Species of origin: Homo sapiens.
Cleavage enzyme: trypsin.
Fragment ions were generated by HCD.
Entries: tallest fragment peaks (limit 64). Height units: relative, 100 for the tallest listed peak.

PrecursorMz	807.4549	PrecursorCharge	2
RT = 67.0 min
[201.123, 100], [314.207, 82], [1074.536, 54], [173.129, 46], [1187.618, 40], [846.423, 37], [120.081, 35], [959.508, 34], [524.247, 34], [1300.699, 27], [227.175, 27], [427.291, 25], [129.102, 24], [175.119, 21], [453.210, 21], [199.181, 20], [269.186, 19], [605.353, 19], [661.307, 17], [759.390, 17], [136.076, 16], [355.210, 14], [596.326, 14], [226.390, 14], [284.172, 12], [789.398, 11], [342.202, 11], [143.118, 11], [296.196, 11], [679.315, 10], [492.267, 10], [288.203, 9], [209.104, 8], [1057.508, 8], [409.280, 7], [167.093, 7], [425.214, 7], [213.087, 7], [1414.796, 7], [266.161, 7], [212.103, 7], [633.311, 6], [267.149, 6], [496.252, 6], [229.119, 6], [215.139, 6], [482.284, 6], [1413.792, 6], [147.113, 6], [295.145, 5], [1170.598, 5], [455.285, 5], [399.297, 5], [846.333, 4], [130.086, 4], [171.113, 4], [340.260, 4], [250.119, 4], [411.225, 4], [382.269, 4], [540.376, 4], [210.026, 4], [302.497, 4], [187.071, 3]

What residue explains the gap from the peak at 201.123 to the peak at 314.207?
Subtraction gives 113.084, which matches the residue mass of leucine or isoleucine (L/I) (113.084).

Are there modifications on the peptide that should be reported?
Yes, it is modified: carbamidomethylation on H11.

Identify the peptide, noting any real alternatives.
SLILLDLSYNH[Carbamidomethyl]LR 0.90

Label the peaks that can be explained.
175.12 → y1
288.20 → y2
482.28 → y3
596.33 → y4
759.39 → y5
846.42 → y6
959.51 → y7
1074.54 → y8
1187.62 → y9
1300.70 → y10
1413.79 → y11
201.12 → b2
314.21 → b3
427.29 → b4
540.38 → b5
1057.51 → y8-NH3
1170.60 → y9-NH3
296.20 → b3-H2O
409.28 → b4-H2O
173.13 → a2
399.30 → a4
199.18 → LI-CO internal
227.18 → LI internal
229.12 → LD internal
340.26 → LIL internal
342.20 → LLD internal
455.29 → ILLD internal
136.08 → imm Y
1414.80 → y11 isotope